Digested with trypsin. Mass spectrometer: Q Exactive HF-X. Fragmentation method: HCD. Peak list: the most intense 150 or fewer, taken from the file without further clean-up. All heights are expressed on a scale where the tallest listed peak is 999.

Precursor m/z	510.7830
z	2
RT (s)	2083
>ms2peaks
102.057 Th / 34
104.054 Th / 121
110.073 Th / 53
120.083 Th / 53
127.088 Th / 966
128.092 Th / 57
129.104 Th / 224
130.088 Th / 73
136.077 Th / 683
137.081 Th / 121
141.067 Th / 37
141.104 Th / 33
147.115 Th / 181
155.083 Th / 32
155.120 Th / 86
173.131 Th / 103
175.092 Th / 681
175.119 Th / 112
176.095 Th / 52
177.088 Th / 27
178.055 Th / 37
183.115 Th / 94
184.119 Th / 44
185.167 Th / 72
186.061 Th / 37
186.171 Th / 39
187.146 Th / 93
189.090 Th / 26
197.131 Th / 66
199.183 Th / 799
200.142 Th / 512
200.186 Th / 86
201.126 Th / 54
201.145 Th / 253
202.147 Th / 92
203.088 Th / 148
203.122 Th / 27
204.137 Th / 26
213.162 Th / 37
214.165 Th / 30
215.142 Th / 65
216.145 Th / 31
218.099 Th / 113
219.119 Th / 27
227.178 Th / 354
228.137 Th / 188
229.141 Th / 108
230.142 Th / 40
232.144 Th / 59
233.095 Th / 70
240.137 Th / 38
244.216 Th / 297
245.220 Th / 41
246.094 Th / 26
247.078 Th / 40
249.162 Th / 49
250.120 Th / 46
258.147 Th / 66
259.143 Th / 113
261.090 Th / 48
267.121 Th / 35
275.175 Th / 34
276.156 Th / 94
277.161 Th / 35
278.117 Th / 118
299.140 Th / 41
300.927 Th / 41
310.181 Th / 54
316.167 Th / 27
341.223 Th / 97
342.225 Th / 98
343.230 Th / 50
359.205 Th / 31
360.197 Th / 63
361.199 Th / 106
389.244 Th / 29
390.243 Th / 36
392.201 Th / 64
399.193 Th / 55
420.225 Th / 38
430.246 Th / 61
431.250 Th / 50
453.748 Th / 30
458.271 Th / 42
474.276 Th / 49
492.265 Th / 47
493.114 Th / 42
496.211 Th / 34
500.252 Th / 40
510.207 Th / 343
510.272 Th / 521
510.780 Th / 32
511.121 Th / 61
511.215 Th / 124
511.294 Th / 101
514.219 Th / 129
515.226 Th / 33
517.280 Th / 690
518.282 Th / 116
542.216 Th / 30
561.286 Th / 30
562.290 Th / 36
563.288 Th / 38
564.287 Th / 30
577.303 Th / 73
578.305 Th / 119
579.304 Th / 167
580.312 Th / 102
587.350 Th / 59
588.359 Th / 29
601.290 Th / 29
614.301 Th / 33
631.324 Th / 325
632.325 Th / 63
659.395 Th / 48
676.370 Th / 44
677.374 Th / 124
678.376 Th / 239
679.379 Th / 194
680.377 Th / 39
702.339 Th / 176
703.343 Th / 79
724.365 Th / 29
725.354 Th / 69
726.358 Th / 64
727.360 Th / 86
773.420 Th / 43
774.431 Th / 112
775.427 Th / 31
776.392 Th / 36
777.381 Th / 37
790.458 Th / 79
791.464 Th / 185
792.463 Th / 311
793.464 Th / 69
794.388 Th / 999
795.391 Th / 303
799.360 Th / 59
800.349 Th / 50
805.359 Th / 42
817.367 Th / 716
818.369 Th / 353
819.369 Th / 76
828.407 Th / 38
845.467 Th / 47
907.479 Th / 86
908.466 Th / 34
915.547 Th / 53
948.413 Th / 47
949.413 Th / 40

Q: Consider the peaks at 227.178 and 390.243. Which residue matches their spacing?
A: The peaks are 163.065 apart, matching tyrosine (Y) with residue mass 163.063.

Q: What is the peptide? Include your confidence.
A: IIYNPTSGR (very high, 99%)

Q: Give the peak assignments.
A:
136.077,immonium Y
137.081,immonium Y 13C
175.119,y1
199.183,a2
200.186,a2 13C
227.178,b2
232.144,y2
259.143,y5 2+
316.167,y6 2+
390.243,b3
420.225,y4
500.252,y5-NH3
510.780,precursor 2+
517.280,y5
518.282,y5 13C
614.301,y6-NH3
631.324,y6
632.325,y6 13C
794.388,y7
795.391,y7 13C
907.479,y8

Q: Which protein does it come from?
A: Diacylglycerol kinase family lipid kinase (KII88_09590, A0AB35G1J6, Leuconostoc gelidum), residues 5 to 13; number of other genes with the same peptide: 1.

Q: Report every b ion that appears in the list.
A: b2 and b3.

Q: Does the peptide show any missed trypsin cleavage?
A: No missed cleavages.